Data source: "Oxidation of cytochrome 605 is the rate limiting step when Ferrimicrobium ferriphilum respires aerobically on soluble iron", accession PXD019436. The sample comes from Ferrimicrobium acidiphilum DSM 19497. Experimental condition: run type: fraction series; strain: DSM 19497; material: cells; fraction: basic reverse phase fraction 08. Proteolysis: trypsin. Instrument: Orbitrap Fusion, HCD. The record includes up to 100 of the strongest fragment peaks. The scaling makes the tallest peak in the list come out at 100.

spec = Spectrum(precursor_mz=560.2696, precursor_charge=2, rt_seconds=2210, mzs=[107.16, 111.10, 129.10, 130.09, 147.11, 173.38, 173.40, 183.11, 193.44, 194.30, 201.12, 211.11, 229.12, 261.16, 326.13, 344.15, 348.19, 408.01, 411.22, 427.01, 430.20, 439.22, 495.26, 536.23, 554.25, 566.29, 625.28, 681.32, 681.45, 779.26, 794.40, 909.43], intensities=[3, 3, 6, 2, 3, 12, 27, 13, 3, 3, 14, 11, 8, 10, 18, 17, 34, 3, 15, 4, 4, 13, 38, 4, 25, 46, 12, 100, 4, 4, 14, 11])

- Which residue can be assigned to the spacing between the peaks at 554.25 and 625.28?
  Gap: 71.03 | Match: alanine (A) | Residue mass: 71.04

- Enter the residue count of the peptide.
  Residue count: 10.

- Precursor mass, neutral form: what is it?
  1118.525 Da. Working: subtract the proton mass 1.00728 from the m/z, then multiply by 2.

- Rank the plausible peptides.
  [-17.0265]-QVDLDAFSNK
Reliability: 99%

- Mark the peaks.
  147.11  y1
261.16  y2
348.19  y3
495.26  y4
566.29  y5
681.32  y6
794.40  y7
909.43  y8
211.11  b2
326.13  b3
439.22  b4
554.25  b5
625.28  b6
129.10  y1-H2O
536.23  b5-H2O
183.11  a2
411.22  a4
201.12  int DL-CO
229.12  int DL
344.15  int DLD

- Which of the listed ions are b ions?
  b2, b3, b4, b5 and b6.